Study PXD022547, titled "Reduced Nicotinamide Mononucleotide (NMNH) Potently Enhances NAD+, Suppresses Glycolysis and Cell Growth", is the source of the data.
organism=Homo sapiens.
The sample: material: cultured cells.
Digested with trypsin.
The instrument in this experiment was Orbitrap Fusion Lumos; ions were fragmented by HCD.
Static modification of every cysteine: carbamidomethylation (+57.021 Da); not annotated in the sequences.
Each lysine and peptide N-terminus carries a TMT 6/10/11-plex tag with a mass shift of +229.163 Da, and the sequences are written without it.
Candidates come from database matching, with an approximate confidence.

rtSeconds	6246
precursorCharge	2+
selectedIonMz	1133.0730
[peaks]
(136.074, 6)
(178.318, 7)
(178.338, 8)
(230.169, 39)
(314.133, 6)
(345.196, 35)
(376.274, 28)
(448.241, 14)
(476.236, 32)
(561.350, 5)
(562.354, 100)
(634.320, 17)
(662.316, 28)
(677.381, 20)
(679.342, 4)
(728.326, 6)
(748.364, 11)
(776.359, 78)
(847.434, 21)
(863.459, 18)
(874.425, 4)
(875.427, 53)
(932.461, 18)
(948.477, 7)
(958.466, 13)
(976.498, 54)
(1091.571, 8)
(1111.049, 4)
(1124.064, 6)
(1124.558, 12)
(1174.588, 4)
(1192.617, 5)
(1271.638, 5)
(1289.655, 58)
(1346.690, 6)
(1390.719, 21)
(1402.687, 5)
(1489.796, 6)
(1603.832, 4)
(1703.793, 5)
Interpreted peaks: {"230.169": "intact tag", "314.133": "int PTD", "345.196": "b1", "376.274": "y1", "448.241": "a2", "476.236": "b2", "562.354": "y2", "634.320": "a3", "662.316": "b3", "677.381": "y3", "728.326": "int PTDLWD", "748.364": "a4", "776.359": "b4", "847.434": "a5", "863.459": "y4", "875.427": "b5", "958.466": "b6-H2O", "1091.571": "y6", "1124.064": "p-H2O²⁺", "1124.558": "p-NH3²⁺", "1192.617": "y7", "1390.719": "y9", "1402.687": "b10", "1489.796": "y10", "1603.832": "y11", "1703.793": "b12"}
Candidate: DMWNVTPTDLWDWK
ID confidence: 99%
Modified residues: only the fixed ones; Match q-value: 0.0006; Observed mass: 2264.131 Da; Order not fixed by the main ion series: T6-P7, D9-L10